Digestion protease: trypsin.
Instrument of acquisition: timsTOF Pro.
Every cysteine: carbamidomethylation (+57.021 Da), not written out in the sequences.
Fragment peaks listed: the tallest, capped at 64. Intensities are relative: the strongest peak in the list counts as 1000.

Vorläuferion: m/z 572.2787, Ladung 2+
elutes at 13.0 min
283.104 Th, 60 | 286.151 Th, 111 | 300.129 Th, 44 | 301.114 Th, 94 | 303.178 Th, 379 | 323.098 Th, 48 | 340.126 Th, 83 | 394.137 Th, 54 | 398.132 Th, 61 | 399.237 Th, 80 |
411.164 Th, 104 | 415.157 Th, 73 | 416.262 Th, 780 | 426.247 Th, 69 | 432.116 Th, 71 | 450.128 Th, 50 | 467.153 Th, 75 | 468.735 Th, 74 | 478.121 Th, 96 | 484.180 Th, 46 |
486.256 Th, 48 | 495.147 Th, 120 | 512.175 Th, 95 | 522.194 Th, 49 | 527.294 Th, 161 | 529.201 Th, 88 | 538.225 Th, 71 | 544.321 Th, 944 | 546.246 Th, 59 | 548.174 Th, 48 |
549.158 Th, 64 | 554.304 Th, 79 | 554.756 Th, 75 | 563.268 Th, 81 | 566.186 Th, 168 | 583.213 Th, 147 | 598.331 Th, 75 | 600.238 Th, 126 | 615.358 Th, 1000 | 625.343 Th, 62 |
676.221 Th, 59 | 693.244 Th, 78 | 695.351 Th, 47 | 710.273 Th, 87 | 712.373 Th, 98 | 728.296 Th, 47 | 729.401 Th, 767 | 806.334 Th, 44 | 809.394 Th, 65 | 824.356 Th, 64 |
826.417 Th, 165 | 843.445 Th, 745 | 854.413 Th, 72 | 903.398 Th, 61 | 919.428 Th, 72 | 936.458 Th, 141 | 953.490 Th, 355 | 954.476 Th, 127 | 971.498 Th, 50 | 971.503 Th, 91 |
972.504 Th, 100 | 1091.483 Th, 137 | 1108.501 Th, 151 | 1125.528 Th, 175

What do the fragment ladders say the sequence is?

Neutral mass 1142.543 Da (precursor m/z 572.2787, 2+).

The y ions, taken from the C-terminus, build up from water plus a proton (19.018):
y2 303.178: +284.160 = maybe Q + R; order not shown
y3 416.262: +113.084 = L/I
y4 544.321: +128.059 = Q
y5 615.358: +71.037 = A
y6 729.401: +114.043 = N
y7 843.445: +114.044 = N
y8 971.503: +128.058 = Q
What remains between the final y ion and the whole peptide (MH+)? 172.05 = maybe D + G; order not shown

The b ladder begins at 1.007 (a proton) and is read from the N-terminus:
b 301.114: +300.107 = maybe H + Y, or N + W; order not shown
b 415.157: +114.043 = N
b 529.201: +114.044 = N
b 600.238: +71.037 = A
b 728.296: +128.058 = Q
From the last b ion to the whole peptide (MH+, less water): 397.24 = a gap that this step does not resolve

Together the steps give (172.05 Da)QNNAQL(284.160 Da), with each open stretch written as its mass. L is written for L/I.

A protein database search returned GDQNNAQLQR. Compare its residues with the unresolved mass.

Gap 172.05 -> GD (172.048)
Gap 284.160 -> QR (284.160)
The peptide's calculated mass is 1142.543 Da.

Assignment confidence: 0.99
What each peak is: b3-H2O at 283.104, y2-NH3 at 286.151, int(NNA) at 300.129, b3 at 301.114, y2 at 303.178, b4-NH3 at 398.132, y3-NH3 at 399.237, b4 at 415.157, y3 at 416.262, y8++ at 486.256, b5-NH3 at 512.175, y4-NH3 at 527.294, b5 at 529.201, y4 at 544.321, prec-H2O++ at 563.268, b6-NH3 at 583.213, y5-NH3 at 598.331, b6 at 600.238, y5 at 615.358, y6-NH3 at 712.373, b7 at 728.296, y6 at 729.401, b8-NH3 at 824.356, y7-NH3 at 826.417, y7 at 843.445, y8-NH3 at 954.476, y8 at 971.503, y8 13C at 972.504